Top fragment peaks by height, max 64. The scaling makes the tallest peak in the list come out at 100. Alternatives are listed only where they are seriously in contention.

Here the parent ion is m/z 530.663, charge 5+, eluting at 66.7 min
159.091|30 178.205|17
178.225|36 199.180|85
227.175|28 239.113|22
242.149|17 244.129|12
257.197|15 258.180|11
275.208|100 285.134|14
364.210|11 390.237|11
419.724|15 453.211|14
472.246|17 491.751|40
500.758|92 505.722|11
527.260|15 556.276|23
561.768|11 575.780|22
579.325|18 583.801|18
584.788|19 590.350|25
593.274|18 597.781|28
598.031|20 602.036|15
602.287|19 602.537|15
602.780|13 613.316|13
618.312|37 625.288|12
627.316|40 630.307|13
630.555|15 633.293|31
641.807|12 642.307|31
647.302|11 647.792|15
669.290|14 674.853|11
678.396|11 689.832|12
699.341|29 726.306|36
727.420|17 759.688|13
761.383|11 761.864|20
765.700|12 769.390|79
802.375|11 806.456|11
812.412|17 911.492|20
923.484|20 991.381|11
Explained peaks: [(275.208, "y2 +KK"), (390.237, "y3 +D"), (590.350, "y5 +TV"), (727.420, "y6 +H"), (364.210, "y6(2+)"), (472.246, "y8(2+) +SE"), (500.758, "y9(2+) +G"), (556.276, "y10(2+) +Q(-17.03)"), (584.788, "y11(2+) +G"), (642.307, "y12(2+) +D"), (765.700, "y20(3+)"), (227.175, "b2 +LI"), (923.484, "b7"), (583.801, "b9(2+) +WG"), (627.316, "b10(2+) +S"), (257.197, "y2-H2O"), (258.180, "y2-NH3"), (419.724, "y7-H2O(2+)"), (491.751, "y9-H2O(2+)"), (575.780, "y11-H2O(2+)"), (633.293, "y12-H2O(2+)"), (689.832, "y13-H2O(2+)"), (761.864, "y15-H2O(2+)"), (769.390, "b6-NH3"), (618.312, "b10-H2O(2+)"), (674.853, "b11-H2O(2+)"), (199.180, "a2"), (527.260, "precursor-NH3(5+)"), (239.113, "HT internal"), (242.149, "IQ internal"), (244.129, "DK internal"), (285.134, "FH internal"), (453.211, "HTVD internal"), (159.091, "imm W")]
Peptide: LIQFHFHWGSLDGQ(-17.03)GSEHTVDKK (prob. 75%) or something else (prob. 25%)
Observed mass: 2648.279 Da

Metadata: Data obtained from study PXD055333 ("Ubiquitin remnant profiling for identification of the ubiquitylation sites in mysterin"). Sample source (organism): Homo sapiens. Conditions of this sample: strain: HEK293T; material: cells; genotype: mysterin RING finger mutant (H4014N) overexpression; extract: K-ε-GG ubiquitin remnant peptide enrichment. Proteins were proteolysed with trypsin. Instrument: Orbitrap Fusion Lumos (fragmentation by HCD).